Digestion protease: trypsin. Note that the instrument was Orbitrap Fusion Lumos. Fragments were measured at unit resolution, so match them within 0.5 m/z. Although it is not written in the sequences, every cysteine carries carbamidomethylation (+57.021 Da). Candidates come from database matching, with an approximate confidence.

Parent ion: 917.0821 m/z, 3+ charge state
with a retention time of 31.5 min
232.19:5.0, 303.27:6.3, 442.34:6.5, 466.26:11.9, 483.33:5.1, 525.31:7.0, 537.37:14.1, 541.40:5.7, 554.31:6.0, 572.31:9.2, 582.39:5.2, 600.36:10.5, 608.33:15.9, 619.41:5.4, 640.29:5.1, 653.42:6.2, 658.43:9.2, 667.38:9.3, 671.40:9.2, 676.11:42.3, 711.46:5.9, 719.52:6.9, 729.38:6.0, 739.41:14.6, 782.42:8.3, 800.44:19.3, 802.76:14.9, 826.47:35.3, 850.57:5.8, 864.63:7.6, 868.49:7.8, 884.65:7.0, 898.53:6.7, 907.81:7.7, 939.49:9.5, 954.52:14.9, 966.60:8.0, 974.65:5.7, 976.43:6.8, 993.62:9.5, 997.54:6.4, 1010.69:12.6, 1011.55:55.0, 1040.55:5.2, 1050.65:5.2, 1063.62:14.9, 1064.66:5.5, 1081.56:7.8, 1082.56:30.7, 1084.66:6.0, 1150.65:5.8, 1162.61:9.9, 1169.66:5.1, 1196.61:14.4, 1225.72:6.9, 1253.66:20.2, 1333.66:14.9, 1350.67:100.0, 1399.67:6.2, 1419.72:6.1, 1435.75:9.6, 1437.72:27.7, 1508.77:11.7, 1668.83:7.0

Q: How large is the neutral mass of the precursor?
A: The m/z less the proton mass (1.00728), all multiplied by 3, is 2748.224 Da.

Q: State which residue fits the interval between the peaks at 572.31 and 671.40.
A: The spacing comes out at 99.09. That corresponds to valine (V), residue mass 99.07.

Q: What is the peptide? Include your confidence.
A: AAEGQDVEPLACASPGNAGQSMAAYAGR, probability 99%

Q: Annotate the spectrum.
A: 1350.67: y14, 1011.55: y10, 676.11: y14++, 826.47: y8, 1082.56: y11, 1437.72: y15, 1253.66: y13, 800.44: b8, 608.33: y6, 954.52: y9, 1063.62: b11-H2O, 1333.66: y14-NH3, 739.41: y7, 1196.61: y12, 537.37: y5, 1010.69: b10, 466.26: y4, 1508.77: y16, 993.62: b10-NH3 or y10-H2O, 671.40: b7, 572.31: b6, 782.42: b8-H2O, 966.60: y20-H2O++, 1081.56: b11, 1668.83: y17, 719.52: y15++, 898.53: b19++, 303.27: y3, 653.42: b7-H2O, 1399.67: b14, 1419.72: y15-H2O, 554.31: b6-H2O, 1064.66: b11-H2O M+1, 232.19: y2